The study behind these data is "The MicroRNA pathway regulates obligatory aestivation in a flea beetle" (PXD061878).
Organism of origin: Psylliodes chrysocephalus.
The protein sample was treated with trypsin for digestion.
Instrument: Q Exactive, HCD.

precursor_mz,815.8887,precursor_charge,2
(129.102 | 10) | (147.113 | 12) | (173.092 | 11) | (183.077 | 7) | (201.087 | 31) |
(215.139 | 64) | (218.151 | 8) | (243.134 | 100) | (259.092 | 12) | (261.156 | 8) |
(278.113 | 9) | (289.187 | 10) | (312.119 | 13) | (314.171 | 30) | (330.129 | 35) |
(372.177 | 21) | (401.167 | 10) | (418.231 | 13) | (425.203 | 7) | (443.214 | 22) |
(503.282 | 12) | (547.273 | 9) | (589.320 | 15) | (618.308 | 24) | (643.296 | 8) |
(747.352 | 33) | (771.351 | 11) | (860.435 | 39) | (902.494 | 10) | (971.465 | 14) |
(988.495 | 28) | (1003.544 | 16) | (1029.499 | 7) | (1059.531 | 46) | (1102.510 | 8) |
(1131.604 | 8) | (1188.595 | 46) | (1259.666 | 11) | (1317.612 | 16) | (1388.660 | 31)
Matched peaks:
* 147.113 = y1 +K
* 218.151 = y2 +A
* 289.187 = y3 +A
* 418.231 = y4 +E
* 547.273 = y5 +E
* 618.308 = y6 +A
* 747.352 = y7 +E
* 860.435 = y8 +L
* 988.495 = y9 +Q
* 1059.531 = y10 +A
* 1317.612 = y12 +EE
* 1388.660 = y13 +A
* 243.134 = b2 +LE
* 314.171 = b3 +A
* 443.214 = b4 +E
* 643.296 = b6 +EA
* 771.351 = b7 +Q
* 129.102 = y1-H2O
* 971.465 = y9-NH3
* 425.203 = b4-H2O
* 215.139 = a2
* 173.092 = int. EA-CO
* 183.077 = int. EA-H2O
* 201.087 = int. EA
* 259.092 = int. EE
* 312.119 = int. EAE-H2O
* 330.129 = int. EAE
* 401.167 = int. AEEA
Best hit: LEAEEAQLEAEEAAK
ID confidence: 0.90
Lower-ranked matches: none found
Molecular formula: C68H111N17O29
Bonds covered: 13 of 14
Taxon: Psylliodes chrysocephalus
Precursor neutral mass: 1629.763 Da